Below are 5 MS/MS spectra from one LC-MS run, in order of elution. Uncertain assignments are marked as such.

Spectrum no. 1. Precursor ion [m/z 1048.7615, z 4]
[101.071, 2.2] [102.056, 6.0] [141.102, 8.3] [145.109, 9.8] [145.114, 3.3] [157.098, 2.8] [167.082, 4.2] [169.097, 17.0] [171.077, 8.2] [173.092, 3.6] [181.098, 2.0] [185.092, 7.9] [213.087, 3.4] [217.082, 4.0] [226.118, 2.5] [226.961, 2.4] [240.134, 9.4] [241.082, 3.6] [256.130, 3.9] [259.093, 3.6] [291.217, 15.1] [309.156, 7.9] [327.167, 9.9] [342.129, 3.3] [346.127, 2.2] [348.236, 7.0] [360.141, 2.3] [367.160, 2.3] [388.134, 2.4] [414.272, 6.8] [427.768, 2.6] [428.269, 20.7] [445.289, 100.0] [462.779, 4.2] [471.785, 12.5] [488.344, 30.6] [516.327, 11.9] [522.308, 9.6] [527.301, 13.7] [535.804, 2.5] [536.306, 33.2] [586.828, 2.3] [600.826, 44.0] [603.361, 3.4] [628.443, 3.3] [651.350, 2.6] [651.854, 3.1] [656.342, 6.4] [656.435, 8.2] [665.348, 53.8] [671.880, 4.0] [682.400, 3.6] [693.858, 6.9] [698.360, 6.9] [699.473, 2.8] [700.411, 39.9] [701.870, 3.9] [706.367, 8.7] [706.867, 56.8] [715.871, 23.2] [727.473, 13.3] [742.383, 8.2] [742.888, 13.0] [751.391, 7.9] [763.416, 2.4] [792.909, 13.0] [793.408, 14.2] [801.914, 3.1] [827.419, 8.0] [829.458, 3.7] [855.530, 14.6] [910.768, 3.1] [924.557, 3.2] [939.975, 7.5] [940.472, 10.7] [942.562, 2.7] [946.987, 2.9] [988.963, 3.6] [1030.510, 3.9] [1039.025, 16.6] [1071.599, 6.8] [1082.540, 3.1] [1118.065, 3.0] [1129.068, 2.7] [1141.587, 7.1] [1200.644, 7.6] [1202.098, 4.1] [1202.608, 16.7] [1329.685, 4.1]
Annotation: 291.22 -> y(1) +K[iTRAQ4plex], 348.24 -> y(2) +G, 445.29 -> y(3) +P, 516.33 -> y(4) +A, 603.36 -> y(5) +S, 700.41 -> y(6) +P, 829.46 -> y(7) +E, 1141.59 -> y(10) +PSQ, 792.91 -> y(14)^2, 988.96 -> y(17)^2 +PQS[Phospho], 488.34 -> b(2) +[iTRAQ4plex]-AK[iTRAQ4plex], 656.44 -> b(4) +PA, 727.47 -> b(5) +A, 855.53 -> b(6) +Q, 428.27 -> b(6)^2, 942.56 -> b(7) +S, 471.79 -> b(7)^2, 1071.60 -> b(8) +E, 536.31 -> b(8)^2, 1200.64 -> b(9) +E, 600.83 -> b(9)^2, 1329.69 -> b(10) +E, 665.35 -> b(10)^2, 715.87 -> b(11)^2 +T, 751.39 -> b(12)^2 +A, 801.91 -> b(13)^2 +T, 682.40 -> y(6)-18, 827.42 -> y(15)-98^2, 939.98 -> y(17)-98^2, 1039.03 -> y(19)-98^2, 1082.54 -> y(20)-98^2, 1118.07 -> y(21)-98^2, 1202.10 -> y(23)-98^2, 924.56 -> b(7)-18, 462.78 -> b(7)-18^2, 527.30 -> b(8)-18^2, 656.34 -> b(10)-18^2, 706.87 -> b(11)-18^2, 742.38 -> b(12)-18^2, 793.41 -> b(13)-17^2, 628.44 -> a(4), 699.47 -> a(5), 141.10 -> internal-PA-28, 157.10 -> internal-SP-28, 167.08 -> internal-SP-18, 169.10 -> internal-PA, 173.09 -> internal-TA, 185.09 -> internal-SP, 217.08 -> internal-SE, 226.12 -> internal-PQ, 240.13 -> internal-PAA, 241.08 -> internal-EE-18, 256.13 -> internal-SPA, 259.09 -> internal-EE, 309.16 -> internal-TPQ-18, 327.17 -> internal-TPQ, 342.13 -> internal-EET-18, 346.13 -> internal-SEE, 360.14 -> internal-EET, 388.13 -> internal-EEE, 101.07 -> imm(Q), 102.06 -> imm(E), 145.11 -> tag ion, 742.89 -> b(12)-18^2 iso1, 940.47 -> y(17)-98^2 iso1, 1202.61 -> y(23)-98^2 iso1
Top candidate: [iTRAQ4plex]-AK[iTRAQ4plex]PAAQSEEETATSPAASPTPQS[Phospho]AERSPSQEPSAPGK[iTRAQ4plex] at M+2 [uncertain] / [iTRAQ4plex]-AK[iTRAQ4plex]PAAQSEEETATSPAASPTPQSAERS[Phospho]PSQEPSAPGK[iTRAQ4plex] at M+2 [uncertain]
These differ only in where the modification sits.
Source protein: Eukaryotic translation initiation factor 3 subunit B (Eif3b, Q8JZQ9); Position in protein: 62-98

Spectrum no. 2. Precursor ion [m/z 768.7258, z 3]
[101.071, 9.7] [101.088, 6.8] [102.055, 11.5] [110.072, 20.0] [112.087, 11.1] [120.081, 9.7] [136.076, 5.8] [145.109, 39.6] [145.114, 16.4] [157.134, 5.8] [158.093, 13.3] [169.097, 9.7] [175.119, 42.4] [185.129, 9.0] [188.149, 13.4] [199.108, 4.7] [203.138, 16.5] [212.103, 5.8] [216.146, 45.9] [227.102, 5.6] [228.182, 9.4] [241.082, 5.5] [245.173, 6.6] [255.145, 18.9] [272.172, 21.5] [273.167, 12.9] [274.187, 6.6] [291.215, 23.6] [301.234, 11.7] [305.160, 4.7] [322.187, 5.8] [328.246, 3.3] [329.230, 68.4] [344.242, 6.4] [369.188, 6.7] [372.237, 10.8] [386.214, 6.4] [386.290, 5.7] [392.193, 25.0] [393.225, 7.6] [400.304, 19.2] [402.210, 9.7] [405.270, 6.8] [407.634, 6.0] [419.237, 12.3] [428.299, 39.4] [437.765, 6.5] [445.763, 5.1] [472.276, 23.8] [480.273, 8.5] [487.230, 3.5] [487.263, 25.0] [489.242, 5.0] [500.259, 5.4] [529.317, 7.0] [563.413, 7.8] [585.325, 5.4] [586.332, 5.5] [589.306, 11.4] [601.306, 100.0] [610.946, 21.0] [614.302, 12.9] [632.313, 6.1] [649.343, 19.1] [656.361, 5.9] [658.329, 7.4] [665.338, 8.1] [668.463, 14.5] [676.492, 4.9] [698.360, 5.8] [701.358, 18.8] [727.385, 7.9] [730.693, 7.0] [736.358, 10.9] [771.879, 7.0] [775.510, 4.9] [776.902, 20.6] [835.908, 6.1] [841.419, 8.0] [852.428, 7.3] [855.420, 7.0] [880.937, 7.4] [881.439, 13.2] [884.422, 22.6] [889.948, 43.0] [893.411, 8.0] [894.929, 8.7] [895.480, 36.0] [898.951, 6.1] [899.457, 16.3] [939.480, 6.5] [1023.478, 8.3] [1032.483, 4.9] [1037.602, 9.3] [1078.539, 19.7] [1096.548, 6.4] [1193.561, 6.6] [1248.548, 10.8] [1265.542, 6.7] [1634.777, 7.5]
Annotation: 175.12 -> y(1) +R, 272.17 -> y(2) +P, 386.21 -> y(3) +N, 500.26 -> y(4) +N, 614.30 -> y(5) +N, 727.39 -> y(6) +L, 895.48 -> y(8) +PA, 1096.55 -> y(11) +GGS, 216.15 -> b(1) +[iTRAQ4plex]-A, 329.23 -> b(2) +I, 428.30 -> b(3) +V, 158.09 -> y(1)-17, 255.15 -> y(2)-17, 369.19 -> y(3)-17, 1078.54 -> y(11)-18, 1193.56 -> y(12)-18, 776.90 -> y(14)-98^2, 841.42 -> y(15)-98^2, 889.95 -> y(16)-98^2, 939.48 -> y(17)-98^2, 656.36 -> b(11)-98^2, 188.15 -> a(1), 301.23 -> a(2), 400.30 -> a(3), 102.06 -> imm(E), 112.09 -> imm(R-17), 145.11 -> tag ion
Top candidate: [iTRAQ4plex]-AIVPES[Phospho]K[iTRAQ4plex]N[Deamidated]GGSPALNNNPR [probable]
Modified residues: an iTRAQ 4-plex tag on the N-terminus, phosphorylation on S6, an iTRAQ 4-plex tag on K7 and deamidation on N8; Elemental formula: C89[13C]6H159N28[15N]2O34P; Error: +1.8 ppm; Source protein: Phospholipid phosphatase 3 (Plpp3, Q99JY8); Position in protein: 9-27

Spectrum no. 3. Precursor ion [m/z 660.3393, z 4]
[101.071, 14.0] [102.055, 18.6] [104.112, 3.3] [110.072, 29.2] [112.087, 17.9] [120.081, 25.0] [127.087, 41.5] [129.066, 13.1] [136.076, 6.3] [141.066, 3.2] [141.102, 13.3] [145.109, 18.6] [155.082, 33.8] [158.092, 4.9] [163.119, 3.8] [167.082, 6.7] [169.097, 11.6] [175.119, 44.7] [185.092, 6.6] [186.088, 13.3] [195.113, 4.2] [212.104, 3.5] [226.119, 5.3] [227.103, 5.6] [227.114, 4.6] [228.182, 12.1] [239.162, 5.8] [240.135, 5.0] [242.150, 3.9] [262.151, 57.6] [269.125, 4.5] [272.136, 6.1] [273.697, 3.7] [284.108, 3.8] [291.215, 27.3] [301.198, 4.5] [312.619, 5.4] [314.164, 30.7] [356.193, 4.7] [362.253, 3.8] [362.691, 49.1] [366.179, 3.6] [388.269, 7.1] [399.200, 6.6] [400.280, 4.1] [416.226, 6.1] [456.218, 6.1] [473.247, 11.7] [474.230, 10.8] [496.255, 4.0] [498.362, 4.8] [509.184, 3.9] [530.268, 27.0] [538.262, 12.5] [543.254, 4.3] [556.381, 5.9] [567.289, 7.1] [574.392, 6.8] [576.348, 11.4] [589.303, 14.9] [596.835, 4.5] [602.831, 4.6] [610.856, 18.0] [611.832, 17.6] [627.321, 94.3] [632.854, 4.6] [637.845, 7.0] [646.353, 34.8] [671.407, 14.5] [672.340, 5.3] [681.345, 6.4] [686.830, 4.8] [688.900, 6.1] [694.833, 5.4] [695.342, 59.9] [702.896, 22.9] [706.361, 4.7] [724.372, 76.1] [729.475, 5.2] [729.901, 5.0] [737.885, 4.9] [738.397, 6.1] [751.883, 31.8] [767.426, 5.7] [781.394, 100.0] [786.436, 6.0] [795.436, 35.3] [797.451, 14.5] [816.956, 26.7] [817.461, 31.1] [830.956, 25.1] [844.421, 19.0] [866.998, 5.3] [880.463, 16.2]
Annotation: 175.12 -> y(1) +R, 262.15 -> y(2) +S, 416.23 -> y(4) +PG, 473.25 -> y(5) +G, 530.27 -> y(6) +G, 627.32 -> y(7) +P, 314.16 -> y(7)^2, 724.37 -> y(8) +P, 362.69 -> y(8)^2, 781.39 -> y(9) +G, 880.46 -> y(10) +V, 400.28 -> b(2) +[iTRAQ4plex]-VR, 556.38 -> b(3) +R, 671.41 -> b(4) +N[Deamidated], 695.34 -> b(12)^2, 751.88 -> b(13)^2 +L, 844.42 -> b(16)^2 +AGG, 158.09 -> y(1)-17, 399.20 -> y(4)-17, 456.22 -> y(5)-17, 706.36 -> y(8)-18, 496.26 -> y(12)-17^2, 797.45 -> b(6)-98, 538.26 -> b(8)-18^2, 646.35 -> b(12)-98^2, 686.83 -> b(12)-17^2, 702.90 -> b(13)-98^2, 795.44 -> b(16)-98^2, 830.96 -> b(17)-98^2, 101.07 -> internal-AG-28, 127.09 -> internal-GP-28, 129.07 -> internal-AG, 141.10 -> internal-PA-28, 155.08 -> internal-GP, 169.10 -> internal-PA, 186.09 -> internal-AGG, 195.11 -> internal-PP, 212.10 -> internal-PGG, 226.12 -> internal-PAG, 242.15 -> internal-GAL, 269.13 -> internal-GGPG, 272.14 -> internal-RN[Deamidated], 366.18 -> internal-PGGPG, 112.09 -> imm(R-17), 145.11 -> tag ion
Top candidate: [iTRAQ4plex]-VRRN[Deamidated]GS[Phospho]PTPAGALAGGAVGPPGGPGSR [probable]
Modified residues: an iTRAQ 4-plex tag on the N-terminus, deamidation on N4 and phosphorylation on S6; Elemental formula: C105[13C]3H181N37[15N]O37P; Error: +0.9 ppm; Source protein: Protein FAM117B (Fam117b, Q3U3E2); Position in protein: 5-31

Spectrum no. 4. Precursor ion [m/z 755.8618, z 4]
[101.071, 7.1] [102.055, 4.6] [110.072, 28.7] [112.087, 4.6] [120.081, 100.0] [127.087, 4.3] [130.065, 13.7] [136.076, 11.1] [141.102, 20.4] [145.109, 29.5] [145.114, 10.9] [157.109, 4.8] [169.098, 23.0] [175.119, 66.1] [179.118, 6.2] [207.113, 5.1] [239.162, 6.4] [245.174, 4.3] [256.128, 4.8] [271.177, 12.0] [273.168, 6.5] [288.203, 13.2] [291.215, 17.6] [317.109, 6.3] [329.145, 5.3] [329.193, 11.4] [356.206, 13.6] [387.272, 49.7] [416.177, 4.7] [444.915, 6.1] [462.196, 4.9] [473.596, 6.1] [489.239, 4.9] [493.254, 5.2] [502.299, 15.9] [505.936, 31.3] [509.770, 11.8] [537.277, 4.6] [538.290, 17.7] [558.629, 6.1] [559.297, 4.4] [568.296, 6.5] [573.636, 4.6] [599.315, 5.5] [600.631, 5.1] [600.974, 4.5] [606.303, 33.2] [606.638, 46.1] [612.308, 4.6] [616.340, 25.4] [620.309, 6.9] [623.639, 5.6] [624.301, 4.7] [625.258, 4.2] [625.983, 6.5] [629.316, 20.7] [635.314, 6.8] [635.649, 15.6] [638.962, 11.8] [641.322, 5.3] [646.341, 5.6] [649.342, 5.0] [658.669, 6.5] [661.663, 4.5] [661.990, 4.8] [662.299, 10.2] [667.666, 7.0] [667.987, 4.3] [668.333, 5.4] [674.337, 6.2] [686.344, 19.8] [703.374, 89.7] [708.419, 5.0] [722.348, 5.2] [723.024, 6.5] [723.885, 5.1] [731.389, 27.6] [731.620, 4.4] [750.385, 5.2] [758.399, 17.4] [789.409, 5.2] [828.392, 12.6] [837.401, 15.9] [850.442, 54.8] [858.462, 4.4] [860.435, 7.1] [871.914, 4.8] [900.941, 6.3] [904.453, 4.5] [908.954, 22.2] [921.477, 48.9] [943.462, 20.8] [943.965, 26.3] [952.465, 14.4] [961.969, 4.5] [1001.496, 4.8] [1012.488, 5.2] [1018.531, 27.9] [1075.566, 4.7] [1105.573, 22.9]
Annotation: 175.12 -> y(1) +R, 288.20 -> y(2) +I, 387.27 -> y(3) +V, 502.30 -> y(4) +D, 616.34 -> y(5) +N, 703.37 -> y(6) +S, 850.44 -> y(7) +F, 921.48 -> y(8) +A, 1018.53 -> y(9) +P, 509.77 -> y(9)^2, 1105.57 -> y(10) +S, 828.39 -> y(19)^3, 273.17 -> b(1) +[iTRAQ4plex]-Q, 537.28 -> b(3) +TY, 674.34 -> b(4) +H, 538.29 -> b(6)^2 +K[iTRAQ4plex]E, 444.92 -> b(8)^3 +TR, 723.89 -> b(9)^2 +N, 638.96 -> b(12)^3 +S[Phospho]WD, 157.11 -> y(1)-18, 271.18 -> y(2)-17, 599.32 -> y(5)-17, 686.34 -> y(6)-17, 904.45 -> y(8)-17, 356.21 -> b(2)-18, 758.40 -> b(10)-98^2, 908.95 -> b(12)-98^2, 952.47 -> b(13)-98^2, 245.17 -> a(1), 646.34 -> a(4), 141.10 -> internal-PA-28, 169.10 -> internal-PA, 256.13 -> internal-SPA, 317.11 -> internal-SND, 329.15 -> internal-NDV, 416.18 -> internal-SNDV, 101.07 -> imm(Q), 102.06 -> imm(E), 110.07 -> imm(H), 112.09 -> imm(R-17), 120.08 -> imm(F), 136.08 -> imm(Y), 145.11 -> tag ion
Top candidate: [iTRAQ4plex]-QTYHK[iTRAQ4plex]ETRNS[Phospho]WDSPAFSNDVIR at M+1 [favoured] / [iTRAQ4plex]-QTYHK[iTRAQ4plex]ET[Phospho]RNSWDSPAFSNDVIR at M+1 [outside chance]
These differ only in where the modification sits.
Source protein: IQ motif and SEC7 domain-containing protein 1 (Iqsec1, Q8R0S2); Position in protein: 501-522

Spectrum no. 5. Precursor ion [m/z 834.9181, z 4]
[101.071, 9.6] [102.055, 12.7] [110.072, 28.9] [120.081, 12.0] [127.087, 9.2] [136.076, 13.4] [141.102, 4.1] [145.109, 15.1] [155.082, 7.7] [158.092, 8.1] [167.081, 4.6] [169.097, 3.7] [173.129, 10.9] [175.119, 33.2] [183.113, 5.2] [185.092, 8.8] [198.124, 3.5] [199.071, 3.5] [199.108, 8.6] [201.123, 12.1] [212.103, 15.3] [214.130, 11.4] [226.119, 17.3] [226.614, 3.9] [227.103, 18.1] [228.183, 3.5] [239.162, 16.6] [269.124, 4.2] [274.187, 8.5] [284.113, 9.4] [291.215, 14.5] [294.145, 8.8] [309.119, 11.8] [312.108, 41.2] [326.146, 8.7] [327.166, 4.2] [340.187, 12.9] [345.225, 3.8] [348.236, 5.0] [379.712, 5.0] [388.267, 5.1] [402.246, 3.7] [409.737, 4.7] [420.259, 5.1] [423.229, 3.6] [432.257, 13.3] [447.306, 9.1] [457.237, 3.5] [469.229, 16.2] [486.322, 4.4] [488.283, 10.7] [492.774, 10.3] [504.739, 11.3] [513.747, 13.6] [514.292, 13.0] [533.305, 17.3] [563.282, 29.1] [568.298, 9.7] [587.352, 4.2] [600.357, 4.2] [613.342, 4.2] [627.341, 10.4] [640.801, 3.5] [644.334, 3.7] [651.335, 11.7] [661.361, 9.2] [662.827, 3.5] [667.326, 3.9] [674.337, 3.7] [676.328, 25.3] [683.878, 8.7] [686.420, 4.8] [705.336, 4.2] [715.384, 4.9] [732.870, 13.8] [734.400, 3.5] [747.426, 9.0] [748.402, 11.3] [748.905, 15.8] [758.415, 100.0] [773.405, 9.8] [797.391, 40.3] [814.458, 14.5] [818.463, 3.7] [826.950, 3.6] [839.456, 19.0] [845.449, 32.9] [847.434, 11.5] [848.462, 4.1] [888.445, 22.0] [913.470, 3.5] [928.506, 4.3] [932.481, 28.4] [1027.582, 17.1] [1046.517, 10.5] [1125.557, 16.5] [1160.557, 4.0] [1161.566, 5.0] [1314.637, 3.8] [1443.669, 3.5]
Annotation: 175.12 -> y(1) +R, 274.19 -> y(2) +V, 345.23 -> y(3) +A, 432.26 -> y(4) +S, 533.31 -> y(5) +T, 661.36 -> y(6) +Q, 758.42 -> y(7) +P, 379.71 -> y(7)^2, 845.45 -> y(8) +S, 423.23 -> y(8)^2, 932.48 -> y(9) +S, 1046.52 -> y(10) +N, 1160.56 -> y(11) +N, 1314.64 -> y(13) +GP, 312.11 -> b(1) +[iTRAQ4plex]-S[Phospho], 513.75 -> b(7)^2, 1125.56 -> b(8) +V, 563.28 -> b(8)^2, 676.33 -> b(10)^2 +PE, 732.87 -> b(11)^2 +I, 797.39 -> b(12)^2 +E, 158.09 -> y(1)-17, 644.33 -> y(6)-17, 928.51 -> b(7)-98, 504.74 -> b(7)-18^2, 1027.58 -> b(8)-98, 514.29 -> b(8)-98^2, 627.34 -> b(10)-98^2, 667.33 -> b(10)-18^2, 683.88 -> b(11)-98^2, 748.40 -> b(12)-98^2, 848.46 -> b(14)-98^2, 888.45 -> b(14)-18^2, 284.11 -> a(1), 127.09 -> internal-PG-28, 155.08 -> internal-PG, 167.08 -> internal-SP-18, 173.13 -> internal-VT-28, 183.11 -> internal-VT-18, 185.09 -> internal-SP, 198.12 -> internal-PQ-28, 199.11 -> internal-PE-28, 201.12 -> internal-VT, 212.10 -> internal-PN, 226.12 -> internal-PQ, 227.10 -> internal-PE, 269.12 -> internal-GPN, 326.15 -> internal-PNN, 327.17 -> internal-PQT, 340.19 -> internal-PEI, 469.23 -> internal-PEIE, 568.30 -> internal-PEIEV, 715.38 -> internal-PGSNSK[iTRAQ4plex], 101.07 -> imm(Q), 102.06 -> imm(E), 145.11 -> tag ion, 748.91 -> b(12)-98^2 iso1, 1161.57 -> y(11) iso1
Top candidate: [iTRAQ4plex]-S[Phospho]PGSNSK[iTRAQ4plex]VPEIEVTVEGPNNSSPQTSAVR at M+1 [probable]
Modified residues: an iTRAQ 4-plex tag on the N-terminus, phosphorylation on S1 and an iTRAQ 4-plex tag on K7; Elemental formula: C131[13C]6H228N39[15N]2O53P; Source protein: General transcription factor II-I (Gtf2i, Q9ESZ8); Position in protein: 674-702

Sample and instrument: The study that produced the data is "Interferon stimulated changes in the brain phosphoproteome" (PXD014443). The sample comes from Mus musculus. The study asks how type I interferon (IFN-α) changes protein phosphorylation in the brain. Primary mouse microglia and astrocytes were treated with IFN-α for 0, 5, 15 and 30 min, and cerebella of transgenic GIFN39 mice with brain-targeted IFN-α production were compared with wild-type mice. Conditions were multiplexed with isobaric labels, and peptides were split into phospho-enriched and non-phosphorylated populations with HILIC fractionation. Recorded for this sample: material: primary astrocytes; extract: singly phosphorylated peptides; fraction: 2. Protease for the digest: trypsin. The instrument in this experiment was Q Exactive.